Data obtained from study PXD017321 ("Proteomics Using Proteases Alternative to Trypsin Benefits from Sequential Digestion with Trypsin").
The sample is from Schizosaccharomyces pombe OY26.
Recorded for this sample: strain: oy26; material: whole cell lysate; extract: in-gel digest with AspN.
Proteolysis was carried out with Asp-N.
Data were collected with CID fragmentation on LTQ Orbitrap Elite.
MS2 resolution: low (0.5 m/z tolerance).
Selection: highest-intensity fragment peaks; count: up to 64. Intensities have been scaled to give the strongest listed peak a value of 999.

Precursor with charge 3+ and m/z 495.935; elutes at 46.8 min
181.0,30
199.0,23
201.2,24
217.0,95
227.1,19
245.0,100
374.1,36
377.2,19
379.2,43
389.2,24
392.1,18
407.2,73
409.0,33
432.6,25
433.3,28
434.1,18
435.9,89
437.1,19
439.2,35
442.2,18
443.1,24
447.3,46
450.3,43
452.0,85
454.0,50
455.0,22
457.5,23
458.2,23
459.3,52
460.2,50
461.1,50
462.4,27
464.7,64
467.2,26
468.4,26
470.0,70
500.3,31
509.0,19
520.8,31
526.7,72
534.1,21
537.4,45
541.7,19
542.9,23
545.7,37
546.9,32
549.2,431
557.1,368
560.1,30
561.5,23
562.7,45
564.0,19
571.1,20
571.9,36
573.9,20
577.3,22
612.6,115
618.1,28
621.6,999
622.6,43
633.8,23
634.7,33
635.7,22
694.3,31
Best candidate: DEELESGPKRVKV 99%
Mods: none | Intensity explained: 43% | Species: Schizosaccharomyces pombe | Stretches of unproven order: D1-E2, L4-E5, S6-V13
Ions assigned:
a2: 217.0
b2: 245.0
b3: 374.1
y8++: 435.9
y12-H2O+++ or y12-NH3+++: 452.0
y10++: 557.1
y11++: 621.6